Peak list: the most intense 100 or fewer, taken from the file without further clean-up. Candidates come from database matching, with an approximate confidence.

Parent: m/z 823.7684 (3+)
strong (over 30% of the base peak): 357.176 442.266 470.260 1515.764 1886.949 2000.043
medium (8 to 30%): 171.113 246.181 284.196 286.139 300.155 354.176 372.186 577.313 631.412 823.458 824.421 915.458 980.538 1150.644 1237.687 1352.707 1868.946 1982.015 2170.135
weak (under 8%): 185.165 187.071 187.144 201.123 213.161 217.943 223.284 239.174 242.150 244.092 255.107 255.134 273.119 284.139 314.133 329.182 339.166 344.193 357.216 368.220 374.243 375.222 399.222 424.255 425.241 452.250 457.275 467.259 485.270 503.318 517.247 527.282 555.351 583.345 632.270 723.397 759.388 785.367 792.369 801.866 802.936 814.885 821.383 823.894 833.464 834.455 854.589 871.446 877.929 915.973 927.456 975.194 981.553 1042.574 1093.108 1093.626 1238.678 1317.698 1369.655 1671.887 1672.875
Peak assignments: 246.181: y2 +VK | 375.222: y3 +E | 503.318: y4 +K | 631.412: y5 +K | 833.464: y7 +SD | 980.538: y8 +F | 1093.626: y9 +L | 1150.644: y10 +G | 1237.687: y11 +S | 1352.707: y12 +D | 1515.764: y13 +Y | 915.458: y17^2 | 1886.949: y18 +G | 2000.043: y19 +I | 2170.135: y21 +GI | 187.071: b2 +AD | 300.155: b3 +I | 357.176: b4 +G | 470.260: b5 +I | 583.345: b6 +I | 357.216: y3-H2O | 1868.946: y18-H2O | 1982.015: y19-H2O | 339.166: b4-H2O | 452.250: b5-H2O | 329.182: a4 | 442.266: a5 | 555.351: a6 | 171.113: internal IG | 273.119: internal GGTG | 284.196: internal IGI | 286.139: internal DIG | 399.222: internal DIGI
Putative IDs:
1. ADIGIIGGTGVYDSGLFSDKKEVK	almost certain
Modified residues: none; Mass error: +1.4 ppm; Matched intensity: 77%; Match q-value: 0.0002; Protein match: Purine nucleoside phosphorylase (NVIE_017220, A0A060HR46); Residues: 4-27; Neutral mass: 2468.283 Da

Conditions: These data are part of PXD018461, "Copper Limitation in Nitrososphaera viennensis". Taxon: Nitrososphaera viennensis EN76. The sample: strain: EN76; material: cells; treatment: copper limitation (TETA chelator); time: 13 days; extract: TRIzol protein extract. The proteins underwent trypsin digestion. Run on Q Exactive Plus. Processing: isotope clusters collapsed and converted to charge 1; other peaks left as measured.